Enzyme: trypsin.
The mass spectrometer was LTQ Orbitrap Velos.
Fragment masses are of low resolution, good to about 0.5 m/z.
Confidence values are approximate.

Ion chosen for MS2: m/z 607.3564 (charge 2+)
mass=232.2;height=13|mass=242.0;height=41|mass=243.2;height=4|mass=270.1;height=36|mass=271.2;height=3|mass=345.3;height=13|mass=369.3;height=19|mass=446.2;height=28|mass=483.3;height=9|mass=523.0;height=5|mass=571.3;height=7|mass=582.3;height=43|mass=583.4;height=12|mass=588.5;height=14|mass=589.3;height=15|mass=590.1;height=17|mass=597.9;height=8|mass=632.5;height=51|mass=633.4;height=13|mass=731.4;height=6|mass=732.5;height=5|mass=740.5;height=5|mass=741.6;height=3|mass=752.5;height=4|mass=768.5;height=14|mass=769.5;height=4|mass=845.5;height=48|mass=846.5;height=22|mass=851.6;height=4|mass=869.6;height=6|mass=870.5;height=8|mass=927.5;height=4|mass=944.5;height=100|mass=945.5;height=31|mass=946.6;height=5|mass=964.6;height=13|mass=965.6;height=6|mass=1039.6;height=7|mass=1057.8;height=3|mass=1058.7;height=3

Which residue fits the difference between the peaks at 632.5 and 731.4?
The observed gap, 98.9, agrees with the residue mass of valine (V), 99.1.

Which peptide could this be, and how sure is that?
(+57.02)-VLVNVWTIGR
Assignment confidence: probable
Also possible: none found

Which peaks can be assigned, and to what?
[(232.2, "y2"), (242.0, "a2"), (270.1, "b2"), (345.3, "y3"), (369.3, "b3"), (446.2, "y4"), (483.3, "b4"), (582.3, "b5"), (583.4, "b5 isotope"), (632.5, "y5"), (633.4, "y5 isotope"), (731.4, "y6"), (740.5, "a6"), (768.5, "b6"), (769.5, "b6 isotope"), (845.5, "y7"), (846.5, "y7 isotope"), (851.6, "b7-18"), (869.6, "b7"), (927.5, "y8-17"), (944.5, "y8"), (945.5, "y8 isotope"), (964.6, "b8-18"), (1057.8, "y9")]

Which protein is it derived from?
Uncharacterized protein (POPTR_003G066400v4, A0ACC0T875, Populus trichocarpa), residues 418 to 427; the same sequence is also encoded elsewhere (other genes: 6).

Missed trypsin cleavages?
Zero.

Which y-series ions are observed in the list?
y2, y3, y4, y5, y6, y7, y8 and y9.

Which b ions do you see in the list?
b2, b3, b4, b5, b6 and b7.